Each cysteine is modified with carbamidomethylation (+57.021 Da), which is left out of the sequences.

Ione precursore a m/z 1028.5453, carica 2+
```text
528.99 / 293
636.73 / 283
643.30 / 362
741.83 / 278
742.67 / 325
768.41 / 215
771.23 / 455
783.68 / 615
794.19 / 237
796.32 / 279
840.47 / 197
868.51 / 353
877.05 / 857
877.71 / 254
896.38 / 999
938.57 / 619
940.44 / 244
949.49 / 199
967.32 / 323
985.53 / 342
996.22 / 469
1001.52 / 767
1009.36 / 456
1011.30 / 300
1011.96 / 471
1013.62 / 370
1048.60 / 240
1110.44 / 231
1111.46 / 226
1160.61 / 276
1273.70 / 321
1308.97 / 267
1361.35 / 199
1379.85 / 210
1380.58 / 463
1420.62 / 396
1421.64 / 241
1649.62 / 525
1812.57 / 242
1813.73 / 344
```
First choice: GFVPYIGIVTILM[+15.9949]NDYPK
Posterior probability: 99%
Modifications: oxidation on M13
Precursor mass error: +0.5 ppm
Explained intensity: 31%
Cleavages seen: 8 of 17
Measured neutral mass: 2055.076 Da
Fragment ions:
- y15++, 877.05
- y7, 896.38
- y8, 1009.36
- y9, 1110.44
- b11, 1160.61
- b12, 1273.70
- y12, 1379.85
- b13, 1420.62
- b13 isotope, 1421.64
- b15, 1649.62

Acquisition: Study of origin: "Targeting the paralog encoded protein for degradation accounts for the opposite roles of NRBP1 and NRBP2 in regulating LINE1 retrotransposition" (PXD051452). Sample from Homo sapiens. Conditions of this sample: strain: MCF-7; material: cells; extract: immunoprecipitate, in-gel trypsin digest. Digest: trypsin. MS2 resolution: low (0.5 m/z tolerance).